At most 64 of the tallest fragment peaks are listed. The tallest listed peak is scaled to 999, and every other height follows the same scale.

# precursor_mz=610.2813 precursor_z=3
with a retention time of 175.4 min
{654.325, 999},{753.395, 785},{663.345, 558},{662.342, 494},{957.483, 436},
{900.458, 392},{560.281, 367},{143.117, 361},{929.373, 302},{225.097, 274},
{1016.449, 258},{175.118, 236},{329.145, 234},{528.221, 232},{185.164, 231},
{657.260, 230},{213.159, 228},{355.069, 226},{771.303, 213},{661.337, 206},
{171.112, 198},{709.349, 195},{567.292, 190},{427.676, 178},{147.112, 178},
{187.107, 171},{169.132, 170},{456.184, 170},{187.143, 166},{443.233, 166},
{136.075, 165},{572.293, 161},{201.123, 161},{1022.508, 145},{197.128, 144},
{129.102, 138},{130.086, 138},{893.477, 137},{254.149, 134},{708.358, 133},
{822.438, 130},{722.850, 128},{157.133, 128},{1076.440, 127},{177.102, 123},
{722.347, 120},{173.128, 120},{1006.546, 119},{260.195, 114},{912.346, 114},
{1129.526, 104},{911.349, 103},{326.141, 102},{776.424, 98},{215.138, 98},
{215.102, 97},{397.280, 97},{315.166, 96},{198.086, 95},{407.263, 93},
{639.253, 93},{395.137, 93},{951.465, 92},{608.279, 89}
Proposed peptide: SHTMAENTGFVSC(cam)FLK
Chance of being right: 0.99
Not ruled out: none in contention
Mods: carbamidomethylation on C13
Theoretical neutral mass: 1827.8284 Da
Mass error: -3.5 ppm
Share of listed intensity explained: 44%
Bonds covered: 13 of 15
Observed mass: 1827.822 Da
Order not shown by the fragments: S1-H2, M4-A5
Marked peaks:
y1-H2O	129.102
y1-NH3	130.086
y1	147.112
internal-VS	187.107
b2	225.097
y2	260.195
b3	326.141
internal-SC(cam)F	395.137
y3	407.263
b8-H2O^2	427.676
b9-H2O^2	456.184
b5	528.221
y4	567.292
b6-H2O	639.253
y5	654.325
b6	657.260
y6	753.395
b7	771.303
y7	900.458
b9-NH3	912.346
b9	929.373
y8	957.483
b10	1076.440

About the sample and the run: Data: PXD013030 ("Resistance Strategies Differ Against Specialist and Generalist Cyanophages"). Conditions of this sample: organism: Synechococcus; treatment: cyanophage infection. Protein digestion was performed with trypsin. Spectra from Q Exactive, fragmentation method HCD.